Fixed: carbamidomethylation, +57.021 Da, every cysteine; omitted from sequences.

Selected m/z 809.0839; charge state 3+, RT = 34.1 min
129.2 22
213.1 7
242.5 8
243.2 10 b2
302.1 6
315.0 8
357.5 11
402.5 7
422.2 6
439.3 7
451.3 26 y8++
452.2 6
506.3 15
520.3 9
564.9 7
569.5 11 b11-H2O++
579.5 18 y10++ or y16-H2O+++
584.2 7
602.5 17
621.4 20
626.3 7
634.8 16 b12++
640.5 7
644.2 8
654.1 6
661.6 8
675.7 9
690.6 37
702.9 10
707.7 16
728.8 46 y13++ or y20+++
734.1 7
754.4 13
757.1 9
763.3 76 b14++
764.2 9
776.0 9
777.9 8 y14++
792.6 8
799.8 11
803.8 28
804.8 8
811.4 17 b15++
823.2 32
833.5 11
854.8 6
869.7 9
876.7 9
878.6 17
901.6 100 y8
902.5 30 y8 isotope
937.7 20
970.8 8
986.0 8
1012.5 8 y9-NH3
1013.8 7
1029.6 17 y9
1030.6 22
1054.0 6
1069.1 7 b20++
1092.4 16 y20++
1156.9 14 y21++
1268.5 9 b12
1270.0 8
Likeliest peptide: LEDGEKAQVANLKQPEAESVNR, fairly confident
Calculated mass: 2424.2245 Da
Bonds covered: 8 of 21
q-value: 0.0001
Neutral mass: 2424.230 Da

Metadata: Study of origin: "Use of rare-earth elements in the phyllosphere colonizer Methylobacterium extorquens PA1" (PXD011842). Derived from Methylorubrum extorquens PA1. Sample details: strain: PA1; material: bacterial cells. The digestion used trypsin. Fragment spectra were generated by HCD and measured on Orbitrap Fusion. Low-resolution MS/MS; allow 0.5 m/z on fragment masses.